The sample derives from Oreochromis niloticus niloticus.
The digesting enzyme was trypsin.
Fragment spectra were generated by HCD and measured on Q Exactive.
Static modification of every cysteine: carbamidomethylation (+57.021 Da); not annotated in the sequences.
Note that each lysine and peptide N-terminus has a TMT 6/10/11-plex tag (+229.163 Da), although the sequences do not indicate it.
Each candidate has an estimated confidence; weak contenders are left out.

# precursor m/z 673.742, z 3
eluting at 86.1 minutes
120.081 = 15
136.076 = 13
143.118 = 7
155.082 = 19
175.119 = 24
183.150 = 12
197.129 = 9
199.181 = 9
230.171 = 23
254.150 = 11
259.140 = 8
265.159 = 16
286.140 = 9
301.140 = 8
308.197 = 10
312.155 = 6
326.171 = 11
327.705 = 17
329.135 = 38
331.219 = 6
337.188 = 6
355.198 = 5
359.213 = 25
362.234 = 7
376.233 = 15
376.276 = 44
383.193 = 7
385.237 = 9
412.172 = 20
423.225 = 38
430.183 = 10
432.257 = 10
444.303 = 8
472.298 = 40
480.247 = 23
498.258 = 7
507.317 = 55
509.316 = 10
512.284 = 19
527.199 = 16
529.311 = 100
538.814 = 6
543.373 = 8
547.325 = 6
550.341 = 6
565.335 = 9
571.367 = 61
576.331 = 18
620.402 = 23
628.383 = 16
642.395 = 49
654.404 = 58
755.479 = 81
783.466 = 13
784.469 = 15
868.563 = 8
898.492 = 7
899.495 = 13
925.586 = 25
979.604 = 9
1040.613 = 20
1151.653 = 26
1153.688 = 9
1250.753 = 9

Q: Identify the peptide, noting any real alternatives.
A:
  ELVTPPLDGIILPGVTR (99%)

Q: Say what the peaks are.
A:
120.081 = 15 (?)
136.076 = 13 (?)
143.118 = 7 (?)
155.082 = 19 (int(PG))
175.119 = 24 (y1)
183.150 = 12 (?)
197.129 = 9 (?)
199.181 = 9 (?)
230.171 = 23 (intact tag)
254.150 = 11 (int(PGV))
259.140 = 8 (y2-NH3)
265.159 = 16 (y5 2+)
286.140 = 9 (int(LDG))
301.140 = 8 (?)
308.197 = 10 (int(PPL))
312.155 = 6 (?)
326.171 = 11 (int(PLD))
327.705 = 17 (?)
329.135 = 38 (?)
331.219 = 6 (a1)
337.188 = 6 (?)
355.198 = 5 (int(PGVT))
359.213 = 25 (b1)
362.234 = 7 (?)
376.233 = 15 (?)
376.276 = 44 (?)
383.193 = 7 (int(PLDG))
385.237 = 9 (?)
412.172 = 20 (?)
423.225 = 38 (int(PPLD))
430.183 = 10 (?)
432.257 = 10 (y4)
444.303 = 8 (a2)
472.298 = 40 (b2)
480.247 = 23 (int(PPLDG))
498.258 = 7 (?)
507.317 = 55 (?)
509.316 = 10 (?)
512.284 = 19 (y5-NH3)
527.199 = 16 (?)
529.311 = 100 (y5)
538.814 = 6 (?)
543.373 = 8 (a3)
547.325 = 6 (?)
550.341 = 6 (?)
565.335 = 9 (?)
571.367 = 61 (b3)
576.331 = 18 (?)
620.402 = 23 (?)
628.383 = 16 (?)
642.395 = 49 (y6)
654.404 = 58 (b4-H2O)
755.479 = 81 (y7)
783.466 = 13 (?)
784.469 = 15 (?)
868.563 = 8 (y8)
898.492 = 7 (?)
899.495 = 13 (?)
925.586 = 25 (y9)
979.604 = 9 (b7)
1040.613 = 20 (y10)
1151.653 = 26 (b9)
1153.688 = 9 (y11)
1250.753 = 9 (y12)

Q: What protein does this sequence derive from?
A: Branched-chain-amino-acid aminotransferase (BCAT2, A0A669BPI0), residues 301 to 317.

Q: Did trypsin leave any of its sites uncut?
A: Missed sites: 0.